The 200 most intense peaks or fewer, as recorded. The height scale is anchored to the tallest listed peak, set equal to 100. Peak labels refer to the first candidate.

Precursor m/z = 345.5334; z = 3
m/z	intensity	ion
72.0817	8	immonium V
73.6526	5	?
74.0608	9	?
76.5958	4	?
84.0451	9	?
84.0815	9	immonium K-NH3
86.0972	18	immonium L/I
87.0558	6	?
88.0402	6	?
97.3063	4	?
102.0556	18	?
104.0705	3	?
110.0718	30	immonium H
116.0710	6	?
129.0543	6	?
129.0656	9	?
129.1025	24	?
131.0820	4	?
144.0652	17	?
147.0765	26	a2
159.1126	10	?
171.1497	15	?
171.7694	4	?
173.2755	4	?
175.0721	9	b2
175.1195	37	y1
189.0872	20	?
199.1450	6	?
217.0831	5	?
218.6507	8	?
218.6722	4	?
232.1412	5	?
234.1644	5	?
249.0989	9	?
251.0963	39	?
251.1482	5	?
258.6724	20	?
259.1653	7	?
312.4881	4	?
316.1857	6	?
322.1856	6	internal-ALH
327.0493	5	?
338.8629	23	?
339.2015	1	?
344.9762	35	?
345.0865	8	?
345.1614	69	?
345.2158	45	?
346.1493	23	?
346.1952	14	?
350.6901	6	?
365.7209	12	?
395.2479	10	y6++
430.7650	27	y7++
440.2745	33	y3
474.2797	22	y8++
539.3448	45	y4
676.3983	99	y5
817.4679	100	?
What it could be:
1) SSALHVHKR, probability 0.99
PTMs: none
Formula: C44H75N17O12
Theoretical neutral mass: 1033.5781 Da
Mass error: +0.3 ppm
Share of listed intensity explained: 37%
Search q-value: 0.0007
Precursor neutral mass: 1033.578 Da
Residues the ladder does not order: H7-K8

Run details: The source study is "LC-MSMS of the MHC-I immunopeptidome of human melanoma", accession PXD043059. The sample derives from Homo sapiens. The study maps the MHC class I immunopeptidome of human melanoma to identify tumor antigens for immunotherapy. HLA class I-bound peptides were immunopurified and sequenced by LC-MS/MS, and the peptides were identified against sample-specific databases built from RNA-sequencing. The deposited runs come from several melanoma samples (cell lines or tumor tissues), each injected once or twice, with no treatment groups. Enzyme field: none; sample not digested. MS/MS acquired on orbitrap.